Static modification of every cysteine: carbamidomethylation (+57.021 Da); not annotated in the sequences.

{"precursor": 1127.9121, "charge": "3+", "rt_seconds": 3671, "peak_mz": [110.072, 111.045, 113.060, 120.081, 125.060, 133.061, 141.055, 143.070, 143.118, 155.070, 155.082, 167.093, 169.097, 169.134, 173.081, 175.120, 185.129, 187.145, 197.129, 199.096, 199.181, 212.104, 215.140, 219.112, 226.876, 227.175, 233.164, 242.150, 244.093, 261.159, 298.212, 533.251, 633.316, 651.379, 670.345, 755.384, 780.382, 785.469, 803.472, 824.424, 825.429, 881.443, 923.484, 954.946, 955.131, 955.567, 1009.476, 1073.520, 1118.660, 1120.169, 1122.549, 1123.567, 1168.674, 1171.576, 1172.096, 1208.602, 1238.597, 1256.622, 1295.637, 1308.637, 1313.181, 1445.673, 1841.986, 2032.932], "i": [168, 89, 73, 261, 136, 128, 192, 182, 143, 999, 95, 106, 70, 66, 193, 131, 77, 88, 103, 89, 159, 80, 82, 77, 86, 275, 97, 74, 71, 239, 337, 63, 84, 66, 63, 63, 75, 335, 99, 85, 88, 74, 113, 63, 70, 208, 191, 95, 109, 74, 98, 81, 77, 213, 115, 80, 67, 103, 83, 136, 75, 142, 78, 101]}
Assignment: LLALQDESGLPVISEEELHWIQTFWNSAR, probability 90%
Mods: none
Matched intensity: 30%
Cleavages seen: 13 of 28
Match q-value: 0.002
Protein: Phosphoadenosine phosphosulphate reductase domain-containing protein (A1356_11935, A0AA91DCF0)
Neutral mass: 3380.714 Da
Residues whose order the peaks leave open: L4-S8, G9-L10, P11-V12, S14-H19, W25-A28
Marked peaks: 298.212: b3 | 227.175: b2 | 120.081: immonium F | 1171.576: y19 2+ | 1009.476: y8 | 110.072: immonium H | 199.181: a2 | 1308.637: y10 | 175.120: y1 | 1256.622: y21 2+ | 2032.932: y16 | 1122.549: y9 | 1073.520: y17 2+ | 633.316: y5 | 780.382: y6 | 881.443: y7

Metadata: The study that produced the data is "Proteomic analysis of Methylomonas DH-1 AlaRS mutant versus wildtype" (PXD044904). Taxon: Methylomonas sp. The sample: strain: DH-1; material: cells; medium: nitrate mineral salts medium with 20% methane. The digestion used trypsin. These are HCD spectra acquired on Q Exactive Plus.